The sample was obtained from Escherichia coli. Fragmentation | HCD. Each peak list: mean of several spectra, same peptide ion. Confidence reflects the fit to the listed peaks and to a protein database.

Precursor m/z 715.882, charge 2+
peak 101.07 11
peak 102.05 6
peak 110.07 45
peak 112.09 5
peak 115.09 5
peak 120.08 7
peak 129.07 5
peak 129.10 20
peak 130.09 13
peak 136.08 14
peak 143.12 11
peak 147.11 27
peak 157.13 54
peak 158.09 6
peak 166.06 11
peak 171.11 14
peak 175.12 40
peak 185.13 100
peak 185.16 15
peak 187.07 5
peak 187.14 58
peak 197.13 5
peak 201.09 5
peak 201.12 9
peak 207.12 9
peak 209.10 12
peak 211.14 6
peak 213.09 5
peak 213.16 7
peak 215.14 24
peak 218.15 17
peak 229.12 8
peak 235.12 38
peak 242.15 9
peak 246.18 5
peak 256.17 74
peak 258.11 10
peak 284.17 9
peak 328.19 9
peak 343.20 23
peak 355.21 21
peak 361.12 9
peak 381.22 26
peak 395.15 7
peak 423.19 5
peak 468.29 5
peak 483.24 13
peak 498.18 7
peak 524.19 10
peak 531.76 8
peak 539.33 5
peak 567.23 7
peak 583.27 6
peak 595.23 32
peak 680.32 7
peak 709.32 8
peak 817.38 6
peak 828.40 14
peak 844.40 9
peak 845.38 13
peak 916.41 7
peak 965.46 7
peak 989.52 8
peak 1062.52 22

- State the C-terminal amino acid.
  K (lysine).

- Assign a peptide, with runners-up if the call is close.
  {"AIAIPHC[+57.0215]EAIHAK": "confident"}

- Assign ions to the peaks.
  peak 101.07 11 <?>
peak 102.05 6 <immonium E>
peak 110.07 45 <immonium H>
peak 112.09 5 <?>
peak 115.09 5 <?>
peak 120.08 7 <?>
peak 129.07 5 <?>
peak 129.10 20 <y1-H2O>
peak 130.09 13 <y1-NH3>
peak 136.08 14 <?>
peak 143.12 11 <?>
peak 147.11 27 <y1>
peak 157.13 54 <a2>
peak 158.09 6 <?>
peak 166.06 11 <?>
peak 171.11 14 <?>
peak 175.12 40 <?>
peak 185.13 100 <b2>
peak 185.16 15 <?>
peak 187.07 5 <?>
peak 187.14 58 <?>
peak 197.13 5 <?>
peak 201.09 5 <internal-EA>
peak 201.12 9 <y2-NH3>
peak 207.12 9 <internal-PH-CO>
peak 209.10 12 <internal-HA>
peak 211.14 6 <internal-IP>
peak 213.09 5 <?>
peak 213.16 7 <?>
peak 215.14 24 <?>
peak 218.15 17 <y2>
peak 229.12 8 <?>
peak 235.12 38 <internal-PH>
peak 242.15 9 <?>
peak 246.18 5 <?>
peak 256.17 74 <b3>
peak 258.11 10 <?>
peak 284.17 9 <?>
peak 328.19 9 <?>
peak 343.20 23 <?>
peak 355.21 21 <y3>
peak 361.12 9 <internal-C[+57.0215]EA>
peak 381.22 26 <?>
peak 395.15 7 <internal-PHC[+57.0215]>
peak 423.19 5 <?>
peak 468.29 5 <y4>
peak 483.24 13 <y8^2>
peak 498.18 7 <internal-HC[+57.0215]EA>
peak 524.19 10 <internal-PHC[+57.0215]E>
peak 531.76 8 <y9^2>
peak 539.33 5 <y5>
peak 567.23 7 <?>
peak 583.27 6 <?>
peak 595.23 32 <internal-PHC[+57.0215]EA>
peak 680.32 7 <?>
peak 709.32 8 <?>
peak 817.38 6 <?>
peak 828.40 14 <y7>
peak 844.40 9 <?>
peak 845.38 13 <?>
peak 916.41 7 <?>
peak 965.46 7 <y8>
peak 989.52 8 <?>
peak 1062.52 22 <y9>

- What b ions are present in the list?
  b2 and b3.

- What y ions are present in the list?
  y1, y2, y3, y4, y5, y7, y8 and y9.